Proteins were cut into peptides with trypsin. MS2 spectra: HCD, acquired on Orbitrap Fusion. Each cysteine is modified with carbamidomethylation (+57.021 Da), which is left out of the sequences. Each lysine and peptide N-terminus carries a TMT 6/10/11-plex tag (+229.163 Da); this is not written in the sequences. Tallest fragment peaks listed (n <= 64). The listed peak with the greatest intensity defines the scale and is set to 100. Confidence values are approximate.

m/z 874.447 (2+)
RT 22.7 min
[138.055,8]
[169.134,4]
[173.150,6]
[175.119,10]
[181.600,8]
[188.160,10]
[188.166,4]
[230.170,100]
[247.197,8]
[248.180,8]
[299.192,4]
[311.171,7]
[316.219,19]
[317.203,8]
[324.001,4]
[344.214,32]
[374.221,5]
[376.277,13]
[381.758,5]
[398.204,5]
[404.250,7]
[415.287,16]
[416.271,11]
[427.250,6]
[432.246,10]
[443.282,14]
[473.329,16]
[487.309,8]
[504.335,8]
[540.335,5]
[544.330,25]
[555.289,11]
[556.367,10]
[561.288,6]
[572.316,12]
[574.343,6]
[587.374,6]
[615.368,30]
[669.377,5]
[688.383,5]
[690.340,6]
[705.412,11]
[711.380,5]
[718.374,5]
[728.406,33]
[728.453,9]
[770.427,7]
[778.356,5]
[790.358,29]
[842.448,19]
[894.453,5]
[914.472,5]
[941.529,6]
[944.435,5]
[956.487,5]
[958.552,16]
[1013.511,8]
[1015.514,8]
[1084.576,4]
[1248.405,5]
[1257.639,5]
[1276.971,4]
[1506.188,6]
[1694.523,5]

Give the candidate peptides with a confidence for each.
  NM(ox)LETADGVPVNSR: very strong, 99%

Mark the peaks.
mz,ion
175.119,y1
572.316,y5
728.406,y7
914.472,y9
1015.514,y10
1257.639,y12
344.214,b1
555.289,y5-NH3
711.380,y7-NH3
427.250,b2-CH4SO
540.335,b3-CH4SO
669.377,b4-CH4SO
770.427,b5-CH4SO
956.487,b7-CH4SO
1013.511,b8-CH4SO
316.219,a1
842.448,prec-CH4SO++
230.170,intact tag